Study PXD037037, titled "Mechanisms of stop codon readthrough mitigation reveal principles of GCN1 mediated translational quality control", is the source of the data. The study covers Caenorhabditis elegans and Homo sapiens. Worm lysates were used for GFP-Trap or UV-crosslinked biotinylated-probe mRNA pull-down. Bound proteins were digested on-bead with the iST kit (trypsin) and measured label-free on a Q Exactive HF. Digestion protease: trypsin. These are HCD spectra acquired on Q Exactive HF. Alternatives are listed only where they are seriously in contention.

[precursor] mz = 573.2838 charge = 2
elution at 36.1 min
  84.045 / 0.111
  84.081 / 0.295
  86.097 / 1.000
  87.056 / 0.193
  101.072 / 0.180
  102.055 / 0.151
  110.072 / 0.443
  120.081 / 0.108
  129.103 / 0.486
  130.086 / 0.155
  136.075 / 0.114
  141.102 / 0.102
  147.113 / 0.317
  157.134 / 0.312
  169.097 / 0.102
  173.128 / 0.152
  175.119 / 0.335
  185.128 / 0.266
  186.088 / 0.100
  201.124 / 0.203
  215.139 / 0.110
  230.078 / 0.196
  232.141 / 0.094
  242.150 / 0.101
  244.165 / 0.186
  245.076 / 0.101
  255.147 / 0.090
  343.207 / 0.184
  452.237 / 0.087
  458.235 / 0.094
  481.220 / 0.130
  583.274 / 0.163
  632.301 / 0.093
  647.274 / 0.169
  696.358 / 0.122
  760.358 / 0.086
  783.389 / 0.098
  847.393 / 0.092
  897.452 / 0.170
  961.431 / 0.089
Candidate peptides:
* LANSLMM(ox)HGR (confidence 55%)
* LANSLM(ox)MHGR (confidence 45%)
Same sequence; the site is what is uncertain.
Protein's organism: Caenorhabditis elegans
Assigned peaks, taking the likeliest candidate: imm(L/I) 86.097, imm(N) 87.056, imm(H) 110.072, a2 157.134, y1 175.119, b2 185.128, y2 232.141, y4-CH4SO 452.237, y8²⁺ 481.220, y5-CH4SO 583.274, y5 647.274, y6-CH4SO 696.358, y6 760.358, y7-CH4SO 783.389, y7 847.393, y8 961.431